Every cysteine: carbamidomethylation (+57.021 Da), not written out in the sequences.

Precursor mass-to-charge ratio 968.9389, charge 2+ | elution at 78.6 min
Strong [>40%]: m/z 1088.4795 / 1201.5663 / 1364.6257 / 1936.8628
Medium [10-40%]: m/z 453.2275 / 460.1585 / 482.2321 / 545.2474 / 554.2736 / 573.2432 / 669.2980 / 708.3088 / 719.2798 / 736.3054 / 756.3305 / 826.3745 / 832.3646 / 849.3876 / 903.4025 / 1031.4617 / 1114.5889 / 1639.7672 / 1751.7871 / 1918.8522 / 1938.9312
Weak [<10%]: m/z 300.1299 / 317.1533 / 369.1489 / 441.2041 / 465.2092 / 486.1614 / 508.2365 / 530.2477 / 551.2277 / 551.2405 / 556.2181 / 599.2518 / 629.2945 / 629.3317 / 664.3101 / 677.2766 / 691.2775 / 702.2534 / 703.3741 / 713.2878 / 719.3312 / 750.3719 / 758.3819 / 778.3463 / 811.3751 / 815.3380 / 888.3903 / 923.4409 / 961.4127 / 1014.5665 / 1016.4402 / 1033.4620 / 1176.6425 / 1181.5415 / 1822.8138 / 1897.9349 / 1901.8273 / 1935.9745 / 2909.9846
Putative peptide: NANCIYLGQFSDTMFR, probability 0.99
Modified residues: only the fixed ones; Chemical formula: C84H125N23O26S2; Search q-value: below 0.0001; Precursor neutral mass: 1935.863 Da
Interpreted peaks:
300.1299	b3
453.2275	y3
460.1585	b4
545.2474	a5
551.2277	internal-NCIY
554.2736	y4
556.2181	b5-NH3
573.2432	b5
669.2980	y5
708.3088	a6
719.2798	b6-NH3
736.3054	b6
756.3305	y6
832.3646	b7-NH3
849.3876	b7
888.3903	b8-H2O
903.4025	y7
1031.4617	y8
1088.4795	y9
1181.5415	b10
1201.5663	y10
1364.6257	y11
1751.7871	y14
1822.8138	y15
1936.8628	p

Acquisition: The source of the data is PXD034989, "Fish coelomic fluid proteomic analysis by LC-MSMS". The proteins had been digested by trypsin. Source instrument: timsTOF Pro.